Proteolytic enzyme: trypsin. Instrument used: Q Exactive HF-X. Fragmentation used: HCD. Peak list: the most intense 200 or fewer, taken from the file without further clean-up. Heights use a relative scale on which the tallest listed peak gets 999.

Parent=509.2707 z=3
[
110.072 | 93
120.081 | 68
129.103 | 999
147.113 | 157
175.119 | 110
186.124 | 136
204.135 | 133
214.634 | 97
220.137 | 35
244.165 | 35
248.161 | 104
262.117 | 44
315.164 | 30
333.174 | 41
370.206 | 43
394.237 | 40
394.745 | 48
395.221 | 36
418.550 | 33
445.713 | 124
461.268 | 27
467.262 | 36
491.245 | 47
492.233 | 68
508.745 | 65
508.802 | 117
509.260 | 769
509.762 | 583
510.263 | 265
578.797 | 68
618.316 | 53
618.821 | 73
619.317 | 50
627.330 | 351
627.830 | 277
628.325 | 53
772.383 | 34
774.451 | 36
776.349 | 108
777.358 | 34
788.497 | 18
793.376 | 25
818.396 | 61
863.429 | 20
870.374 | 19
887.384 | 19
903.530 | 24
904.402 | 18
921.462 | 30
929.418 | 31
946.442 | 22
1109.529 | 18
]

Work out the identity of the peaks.
147.113: y1
204.135: y2
333.174: y3
461.268: y4
818.396: y7
946.442: y8
578.797: y10^2
627.330: y11^2
418.550: y11^3
370.206: b4
467.262: b5
129.103: y1-H2O
186.124: y2-H2O
315.164: y3-H2O
929.418: y8-NH3
618.316: y11-H2O^2
618.821: y11-NH3^2
627.830: y11^2 iso1

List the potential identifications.
#1 SGKPPLQNNEKEGK (confidence 99%)